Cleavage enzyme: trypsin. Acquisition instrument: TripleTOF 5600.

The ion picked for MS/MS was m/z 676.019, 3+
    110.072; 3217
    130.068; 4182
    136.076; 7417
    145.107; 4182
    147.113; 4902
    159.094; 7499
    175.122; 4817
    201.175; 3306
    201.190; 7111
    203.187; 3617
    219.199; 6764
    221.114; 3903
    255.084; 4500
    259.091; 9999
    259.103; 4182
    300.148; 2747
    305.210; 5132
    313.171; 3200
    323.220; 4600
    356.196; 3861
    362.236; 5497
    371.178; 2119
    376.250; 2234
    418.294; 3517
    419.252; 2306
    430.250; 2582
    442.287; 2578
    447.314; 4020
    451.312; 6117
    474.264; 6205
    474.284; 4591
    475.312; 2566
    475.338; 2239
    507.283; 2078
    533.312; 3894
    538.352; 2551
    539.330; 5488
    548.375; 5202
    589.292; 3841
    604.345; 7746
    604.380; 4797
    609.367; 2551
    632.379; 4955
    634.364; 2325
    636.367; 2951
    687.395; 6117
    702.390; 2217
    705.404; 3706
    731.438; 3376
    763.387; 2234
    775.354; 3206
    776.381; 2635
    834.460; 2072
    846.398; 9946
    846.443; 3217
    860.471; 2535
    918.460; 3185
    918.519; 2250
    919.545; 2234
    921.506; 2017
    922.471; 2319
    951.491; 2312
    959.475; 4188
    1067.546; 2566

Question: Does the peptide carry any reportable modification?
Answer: Yes: an iTRAQ 8-plex tag on the N-terminus.

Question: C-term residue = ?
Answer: The residue is arginine (R).

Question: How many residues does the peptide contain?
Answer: The peptide is 15 residues long.

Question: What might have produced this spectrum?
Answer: [+304.2054]-GLETFSQLAWDTPTR (prob. 99%)

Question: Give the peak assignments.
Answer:
175.122	y1
474.264	y4
589.292	y5
775.354	y6
846.398	y7
959.475	y8
776.381	y13++
362.236	b1
475.312	b2
705.404	b4
1067.546	b7
356.196	y3-NH3
687.395	b4-H2O
834.460	b5-H2O
921.506	b6-H2O
447.314	a2
159.094	immonium W
305.210	intact tag